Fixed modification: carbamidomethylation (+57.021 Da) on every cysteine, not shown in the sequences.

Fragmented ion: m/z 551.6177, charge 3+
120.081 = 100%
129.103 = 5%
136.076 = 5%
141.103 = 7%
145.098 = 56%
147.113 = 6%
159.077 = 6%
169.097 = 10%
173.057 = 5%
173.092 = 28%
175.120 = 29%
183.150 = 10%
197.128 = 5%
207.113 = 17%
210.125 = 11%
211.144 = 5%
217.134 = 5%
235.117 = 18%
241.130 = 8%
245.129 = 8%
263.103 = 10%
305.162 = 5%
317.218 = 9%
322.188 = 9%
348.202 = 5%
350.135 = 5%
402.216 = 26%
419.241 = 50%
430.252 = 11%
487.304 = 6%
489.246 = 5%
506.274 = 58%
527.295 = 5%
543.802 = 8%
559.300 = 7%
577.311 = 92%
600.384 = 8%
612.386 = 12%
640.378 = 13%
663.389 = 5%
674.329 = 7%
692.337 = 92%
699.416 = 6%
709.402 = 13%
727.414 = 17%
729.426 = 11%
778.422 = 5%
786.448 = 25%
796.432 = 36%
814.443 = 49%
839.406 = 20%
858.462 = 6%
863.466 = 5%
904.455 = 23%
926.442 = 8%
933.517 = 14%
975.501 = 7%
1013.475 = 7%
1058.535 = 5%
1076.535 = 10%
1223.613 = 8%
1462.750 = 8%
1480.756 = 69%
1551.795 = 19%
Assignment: TATRPISSFDASPFR - confident, 99%
Modified residues: none
Molecular formula: C73H113N21O23
Calculated monoisotopic mass: 1651.8318 Da
Error: -0.3 ppm
Intensity explained: 83%
Backbone bonds with an ion: 13 of 14
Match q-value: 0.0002
Organism: Streptomyces rimosus
Ions assigned: immonium F = 120.081, a2 = 145.098, int AS = 159.077, b2 = 173.092, y1 = 175.120, int PI-CO = 183.150, b4-NH3^2+ = 207.113, y3^2+ = 210.125, int PI = 211.144, y4-NH3^2+ = 245.129, int FD = 263.103, y2-NH3 = 305.162, y2 = 322.188, int SFD = 350.135, y3-NH3 = 402.216, y3 = 419.241, y4-NH3 = 489.246, y4 = 506.274, b5 = 527.295, y5-H2O = 559.300, y5 = 577.311, a6 = 612.386, b6 = 640.378, y6-H2O = 674.329, y6 = 692.337, a7 = 699.416, b7-H2O = 709.402, b7 = 727.414, a8 = 786.448, b8-H2O = 796.432, b8 = 814.443, y7 = 839.406, y8 = 926.442, y9 = 1013.475, b10-H2O = 1058.535, b10 = 1076.535, y11 = 1223.613, y13-H2O = 1462.750, y13 = 1480.756, y14 = 1551.795

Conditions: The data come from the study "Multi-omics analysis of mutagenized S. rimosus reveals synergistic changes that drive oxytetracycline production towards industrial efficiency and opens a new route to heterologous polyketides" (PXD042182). Sample species: Streptomyces rimosus subsp. rimosus. Recorded for this sample: material: cells. Protein digestion was performed with trypsin. Acquisition instrument: Q Exactive HF. Note that fragments of known charge are reported as if singly charged.